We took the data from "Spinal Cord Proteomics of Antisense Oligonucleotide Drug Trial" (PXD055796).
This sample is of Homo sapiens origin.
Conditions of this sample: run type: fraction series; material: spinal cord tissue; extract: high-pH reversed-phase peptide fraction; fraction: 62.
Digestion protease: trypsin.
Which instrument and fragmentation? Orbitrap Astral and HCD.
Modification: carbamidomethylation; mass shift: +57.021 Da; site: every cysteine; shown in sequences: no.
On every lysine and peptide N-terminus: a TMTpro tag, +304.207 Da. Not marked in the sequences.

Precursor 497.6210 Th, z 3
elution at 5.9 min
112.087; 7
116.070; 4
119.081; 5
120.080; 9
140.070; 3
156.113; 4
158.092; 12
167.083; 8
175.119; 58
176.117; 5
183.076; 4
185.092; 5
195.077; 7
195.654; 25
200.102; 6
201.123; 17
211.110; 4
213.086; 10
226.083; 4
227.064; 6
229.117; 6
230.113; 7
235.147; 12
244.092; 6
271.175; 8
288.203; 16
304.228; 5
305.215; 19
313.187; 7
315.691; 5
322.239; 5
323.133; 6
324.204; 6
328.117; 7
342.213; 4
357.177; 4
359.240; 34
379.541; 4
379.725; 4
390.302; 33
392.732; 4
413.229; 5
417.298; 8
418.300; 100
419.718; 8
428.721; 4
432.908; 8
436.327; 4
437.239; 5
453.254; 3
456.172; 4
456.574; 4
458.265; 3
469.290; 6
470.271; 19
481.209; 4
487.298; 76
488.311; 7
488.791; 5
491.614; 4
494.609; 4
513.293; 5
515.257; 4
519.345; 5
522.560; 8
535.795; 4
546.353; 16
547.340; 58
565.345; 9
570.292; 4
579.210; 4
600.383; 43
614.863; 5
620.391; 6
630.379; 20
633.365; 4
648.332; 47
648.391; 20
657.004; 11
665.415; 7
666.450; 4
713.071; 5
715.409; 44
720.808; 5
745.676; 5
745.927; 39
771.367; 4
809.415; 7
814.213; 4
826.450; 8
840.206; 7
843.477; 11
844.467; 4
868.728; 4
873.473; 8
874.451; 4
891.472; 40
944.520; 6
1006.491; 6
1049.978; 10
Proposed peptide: IETQDIQALR (prob. 99%)
Modifications: only the fixed ones
Elemental formula: C58[13C]7H112N16[15N]2O21
Theoretical neutral mass: 1489.8425 Da
Intensity explained: 62%
From protein: NAD-dependent malic enzyme, mitochondrial (ME2, P23368)
Taxon: Homo sapiens
Precursor neutral mass: 1489.841 Da
Residues whose order the peaks leave open: none
Fragment assignments:
112.087  immonium R-NH3
158.092  y1-NH3
175.119  y1
200.102  int QA
201.123  int DI-CO
229.117  int DI
230.113  int TQ
244.092  int QD
271.175  y2-NH3
288.203  y2
305.215  whole tag
313.187  int IQA
342.213  y3-NH3
357.177  int QDI
359.240  y3
390.302  a1
413.229  y7-H2O++
418.300  b1
469.290  y4-H2O
470.271  y4-NH3
487.298  y4
491.614  precursor-H2O+++
519.345  a2
547.340  b2
600.383  y5
620.391  a3
630.379  b3-H2O
648.391  b3
715.409  y6
745.927  precursor++
874.451  b5-NH3
891.472  b5
944.520  y8